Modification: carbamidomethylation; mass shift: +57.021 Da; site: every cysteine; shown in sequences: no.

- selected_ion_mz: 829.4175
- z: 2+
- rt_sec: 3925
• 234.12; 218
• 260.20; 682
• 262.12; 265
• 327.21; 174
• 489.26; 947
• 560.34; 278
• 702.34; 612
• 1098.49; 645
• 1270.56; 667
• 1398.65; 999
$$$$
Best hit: NFARPPEGNDTAQIK
Assignment confidence: fairly high
Molecular formula: C71H112N22O24
Monoisotopic mass: 1656.8220 Da
Precursor error: -0.9 ppm
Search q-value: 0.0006
Observed mass: 1656.820 Da
Ions assigned: {"260.20": "y2", "560.34": "y5", "262.12": "b2", "489.26": "b4", "1098.49": "b10", "1398.65": "b13", "234.12": "a2"}

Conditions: The sample: organism: Trichodesmium; material: colonies of mixed morphology; setting: open ocean surface, subtropical Atlantic; extract: SDS protein extract, tryptic digest. The protein sample was treated with trypsin for digestion. Instrument used: Q Exactive HF.